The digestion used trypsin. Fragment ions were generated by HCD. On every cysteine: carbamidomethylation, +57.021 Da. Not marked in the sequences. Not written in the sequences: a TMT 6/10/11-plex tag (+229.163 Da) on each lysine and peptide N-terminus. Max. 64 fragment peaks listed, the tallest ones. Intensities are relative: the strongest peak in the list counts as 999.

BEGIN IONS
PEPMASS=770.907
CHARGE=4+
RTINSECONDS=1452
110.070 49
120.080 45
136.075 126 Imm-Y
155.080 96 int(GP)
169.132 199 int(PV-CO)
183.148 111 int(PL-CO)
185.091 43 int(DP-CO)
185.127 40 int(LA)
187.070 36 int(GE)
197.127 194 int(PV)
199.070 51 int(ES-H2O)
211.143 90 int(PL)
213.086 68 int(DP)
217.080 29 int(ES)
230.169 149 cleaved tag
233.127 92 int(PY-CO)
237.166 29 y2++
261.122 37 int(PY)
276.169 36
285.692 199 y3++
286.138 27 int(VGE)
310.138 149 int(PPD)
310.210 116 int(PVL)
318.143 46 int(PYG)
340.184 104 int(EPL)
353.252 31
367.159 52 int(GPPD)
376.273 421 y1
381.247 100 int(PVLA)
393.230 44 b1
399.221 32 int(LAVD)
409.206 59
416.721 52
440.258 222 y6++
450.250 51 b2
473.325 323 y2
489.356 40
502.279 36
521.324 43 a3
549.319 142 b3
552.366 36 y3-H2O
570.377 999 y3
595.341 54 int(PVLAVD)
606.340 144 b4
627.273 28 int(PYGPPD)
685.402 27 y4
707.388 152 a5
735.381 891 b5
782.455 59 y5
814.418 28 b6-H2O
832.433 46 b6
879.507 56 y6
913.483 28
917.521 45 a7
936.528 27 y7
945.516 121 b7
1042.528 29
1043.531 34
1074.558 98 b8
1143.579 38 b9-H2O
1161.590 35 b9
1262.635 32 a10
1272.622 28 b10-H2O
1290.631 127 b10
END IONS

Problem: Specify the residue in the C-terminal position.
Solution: Lysine (K).

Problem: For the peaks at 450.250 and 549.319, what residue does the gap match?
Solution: A residue mass of 99.068, that of valine (V), matches the observed gap of 99.069.

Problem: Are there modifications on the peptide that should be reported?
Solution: No modifications to list.

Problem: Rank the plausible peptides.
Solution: YGVGEPLESEPVLAVDPYGPPDPPK (prob. 0.99)

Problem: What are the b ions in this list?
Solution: b1, b2, b3, b4, b5, b6, b7, b8, b9 and b10.

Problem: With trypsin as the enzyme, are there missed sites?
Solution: Missed sites: 0.

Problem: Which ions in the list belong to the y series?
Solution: y1, y2, y3, y4, y5, y6 and y7.